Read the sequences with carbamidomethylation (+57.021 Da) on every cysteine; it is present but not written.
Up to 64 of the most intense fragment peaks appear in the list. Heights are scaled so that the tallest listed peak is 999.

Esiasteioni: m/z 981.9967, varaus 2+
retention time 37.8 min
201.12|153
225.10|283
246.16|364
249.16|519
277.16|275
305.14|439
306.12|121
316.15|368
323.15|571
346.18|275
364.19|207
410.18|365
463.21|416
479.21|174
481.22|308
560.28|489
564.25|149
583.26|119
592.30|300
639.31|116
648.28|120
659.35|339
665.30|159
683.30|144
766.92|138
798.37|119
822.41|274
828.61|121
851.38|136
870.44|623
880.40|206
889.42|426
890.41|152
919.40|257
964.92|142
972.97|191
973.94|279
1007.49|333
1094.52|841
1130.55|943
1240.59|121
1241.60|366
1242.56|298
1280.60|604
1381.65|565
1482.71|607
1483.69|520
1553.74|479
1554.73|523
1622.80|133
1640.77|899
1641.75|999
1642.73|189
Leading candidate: IYSLDIQPYPNYYSVK
Confidence: fairly high, 90%
Precursor error: +0.7 ppm | Bond coverage: 6 of 15 | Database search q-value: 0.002 | Precursor neutral mass: 1961.979 Da | Order taken from the database: I1-Y2, L4-D5, I6-Q7, P8-Y9, P10-N11, Y12-K16
Assignments: 1130.55 -> y9 | 870.44 -> y7 | 249.16 -> a2 | 316.15 -> internal-SLD | 1241.60 -> y10-NH3 | 659.35 -> y5 | 592.30 -> b5 | 277.16 -> b2 | 346.18 -> b3-H2O | 364.19 -> b3 | 479.21 -> internal-YSLD | 1240.59 -> y10-H2O
Another precursor seems to contribute: NAHSATTWSGQYVGGAEAR, charge 2, m/z 981.96; its peaks: 246.16 -> y2 | 323.15 -> b3 | 410.18 -> b4 | 481.22 -> b5 | 560.28 -> y6 | 822.41 -> y8 | 1007.49 -> y10 | 1094.52 -> y11 | 1280.60 -> y12 | 1381.65 -> y13 | 1482.71 -> y14 | 1553.74 -> y15 | 1640.77 -> y16

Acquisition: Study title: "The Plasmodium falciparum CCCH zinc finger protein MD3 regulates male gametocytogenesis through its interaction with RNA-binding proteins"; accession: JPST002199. Conditions of this sample: organism: Plasmodium falciparum. Protease used: trypsin. Fragmentation used: HCD.